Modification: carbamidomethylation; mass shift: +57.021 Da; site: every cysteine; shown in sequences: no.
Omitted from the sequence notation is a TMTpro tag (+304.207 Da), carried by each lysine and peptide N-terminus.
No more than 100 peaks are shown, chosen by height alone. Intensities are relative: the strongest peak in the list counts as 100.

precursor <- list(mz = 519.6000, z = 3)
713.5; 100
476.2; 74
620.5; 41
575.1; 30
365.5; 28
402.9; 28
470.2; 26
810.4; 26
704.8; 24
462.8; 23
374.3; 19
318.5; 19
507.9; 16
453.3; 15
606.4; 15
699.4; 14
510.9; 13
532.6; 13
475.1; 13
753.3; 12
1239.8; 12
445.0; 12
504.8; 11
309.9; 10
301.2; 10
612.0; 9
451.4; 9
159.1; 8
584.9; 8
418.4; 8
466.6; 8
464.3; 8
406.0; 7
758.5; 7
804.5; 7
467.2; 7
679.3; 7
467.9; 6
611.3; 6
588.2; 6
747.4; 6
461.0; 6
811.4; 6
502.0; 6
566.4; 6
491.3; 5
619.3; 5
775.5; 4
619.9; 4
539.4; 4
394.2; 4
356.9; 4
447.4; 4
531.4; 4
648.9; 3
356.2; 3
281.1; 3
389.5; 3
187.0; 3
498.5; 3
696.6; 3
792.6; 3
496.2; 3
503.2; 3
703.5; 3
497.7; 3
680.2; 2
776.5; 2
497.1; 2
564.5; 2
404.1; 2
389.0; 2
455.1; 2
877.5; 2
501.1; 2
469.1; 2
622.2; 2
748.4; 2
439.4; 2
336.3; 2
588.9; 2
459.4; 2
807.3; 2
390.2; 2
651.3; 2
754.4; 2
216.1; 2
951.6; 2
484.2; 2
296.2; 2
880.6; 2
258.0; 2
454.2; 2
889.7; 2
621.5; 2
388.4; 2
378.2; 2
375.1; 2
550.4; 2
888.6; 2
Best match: LNSQGFGCAWL 0.90
Modified residues: only the fixed ones | Error: +0.2 ppm | Bonds covered: 10 of 10 | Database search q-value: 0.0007 | Source protein: Retinoschisin (Rs1, Q9Z1L4) | Protein's organism: Mus musculus | Measured neutral mass: 1555.778 Da | Order not fixed by the main ion series: none
Ions assigned: 713.5 b10++; 476.2 b6++; 620.5 b9++; 402.9 b5++; 810.4 y7; 318.5 y2; 606.4 y5; 532.6 b2; 753.3 y6; 1239.8 b9; 504.8 b7++; 159.1 imm. W; 584.9 b8++; 418.4 b1; 804.5 b5; 747.4 b4; 811.4 y7 isotope; 619.3 b3; 531.4 y4-H2O; 389.5 y3; 748.4 b4 isotope; 754.4 y6 isotope; 951.6 b6

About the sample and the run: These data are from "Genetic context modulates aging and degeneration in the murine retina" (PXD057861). The material is from Mus musculus. Protease used: trypsin. Precursors were fragmented using CID; instrument: Orbitrap Eclipse. The fragment scans are low resolution (about ±0.5 m/z).